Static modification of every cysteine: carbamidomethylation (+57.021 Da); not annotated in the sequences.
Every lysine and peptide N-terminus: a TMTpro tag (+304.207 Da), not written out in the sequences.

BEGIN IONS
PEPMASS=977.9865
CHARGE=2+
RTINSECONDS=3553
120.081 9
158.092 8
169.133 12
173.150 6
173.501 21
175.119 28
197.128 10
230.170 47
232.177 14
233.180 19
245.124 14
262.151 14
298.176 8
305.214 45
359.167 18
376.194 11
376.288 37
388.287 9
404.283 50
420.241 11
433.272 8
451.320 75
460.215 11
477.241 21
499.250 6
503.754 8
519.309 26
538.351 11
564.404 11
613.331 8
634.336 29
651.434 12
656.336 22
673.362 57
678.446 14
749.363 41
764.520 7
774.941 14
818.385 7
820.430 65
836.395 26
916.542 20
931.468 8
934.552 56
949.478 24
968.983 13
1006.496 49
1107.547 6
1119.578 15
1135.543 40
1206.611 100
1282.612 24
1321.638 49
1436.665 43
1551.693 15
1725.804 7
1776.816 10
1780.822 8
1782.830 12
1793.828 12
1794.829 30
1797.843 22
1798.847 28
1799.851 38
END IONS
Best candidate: VDDDSLGEFPVTNSR
ID confidence: 99%
Modified residues: only the fixed ones; Molecular formula: C77[13C]7H132N20[15N]2O31; Precursor mass error: -1.0 ppm; Bond coverage: 13 of 14; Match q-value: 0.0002; Protein: Double PHD fingers 2 (Dpf2, A0ABK0LDI8); Position in protein: 138-152; Observed mass: 1953.958 Da
Explained peaks:
imm. F 120.081
y1-17 158.092
int PV-28 169.133
y1 175.119
int PV 197.128
y2-17 245.124
y2 262.151
int PVT 298.176
whole tag 305.214
y3-17 359.167
y3 376.194
a1 376.288
b1 404.283
y4-17 460.215
y4 477.241
int PVTNS 499.250
y9^2 503.754
b2 519.309
b3 634.336
y6-17 656.336
y6 673.362
b4 749.363
b5-18 818.385
y7 820.430
b5 836.395
b6-18 931.468
b6 949.478
p-18^2 968.983
b7 1006.496
a8 1107.547
y10 1119.578
b8 1135.543
y11 1206.611
b9 1282.612
y12 1321.638
y13 1436.665
y14 1551.693

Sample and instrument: Organism: Rattus norvegicus. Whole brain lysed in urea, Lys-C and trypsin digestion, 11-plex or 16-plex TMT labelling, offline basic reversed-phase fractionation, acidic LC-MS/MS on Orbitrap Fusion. Recorded for this sample: material: whole brain. Protease: trypsin. Spectra from Orbitrap Fusion, fragmentation method HCD.